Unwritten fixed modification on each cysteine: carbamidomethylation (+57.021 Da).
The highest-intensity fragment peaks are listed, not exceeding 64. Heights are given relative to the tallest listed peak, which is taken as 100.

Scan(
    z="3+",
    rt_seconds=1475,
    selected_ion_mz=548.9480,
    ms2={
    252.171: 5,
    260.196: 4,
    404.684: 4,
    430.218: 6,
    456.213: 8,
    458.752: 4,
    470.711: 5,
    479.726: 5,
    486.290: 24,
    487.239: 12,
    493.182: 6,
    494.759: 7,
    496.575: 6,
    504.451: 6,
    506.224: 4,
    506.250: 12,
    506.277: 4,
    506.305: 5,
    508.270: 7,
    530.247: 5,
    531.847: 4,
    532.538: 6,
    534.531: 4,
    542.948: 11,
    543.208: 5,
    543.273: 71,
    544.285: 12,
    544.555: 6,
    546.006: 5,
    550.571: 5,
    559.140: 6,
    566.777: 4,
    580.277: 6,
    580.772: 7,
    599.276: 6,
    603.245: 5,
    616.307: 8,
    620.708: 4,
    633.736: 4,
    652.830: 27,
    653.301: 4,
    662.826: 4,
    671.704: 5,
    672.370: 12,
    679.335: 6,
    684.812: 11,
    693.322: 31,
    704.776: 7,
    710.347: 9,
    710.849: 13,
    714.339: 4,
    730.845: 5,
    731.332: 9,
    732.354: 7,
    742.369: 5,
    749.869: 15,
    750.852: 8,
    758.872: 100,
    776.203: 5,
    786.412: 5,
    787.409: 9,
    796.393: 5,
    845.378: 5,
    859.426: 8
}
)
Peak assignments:
y2 260.20
b7++ 430.22
y4 486.29
b8++ 487.24
y12+++ 506.25
precursor-H2O+++ 542.95
precursor-NH3+++ 543.27
b9++ 580.28
b5-NH3 599.28
b5 616.31
y10++ 652.83
y5 672.37
b11-NH3++ 684.81
b11++ 693.32
y11++ 710.35
y11++ iso1 710.85
b6 731.33
b12++ 749.87
y12++ 758.87
y6 786.41
b7 859.43
Leading candidate: KPDFQDKNWPEIK (99%)
Formula: C76H113N19O22
Mass error: -5.2 ppm
Order taken from the database: F4-Q5, P10-E11

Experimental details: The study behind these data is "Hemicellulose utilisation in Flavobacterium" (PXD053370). The sample comes from Flavobacterium sp. F52. Experimental condition: strain: DSM2064 (UW101); material: whole cells; medium: minimal A medium with xyloglucan. The proteins underwent trypsin digestion. Instrument used: Orbitrap Fusion.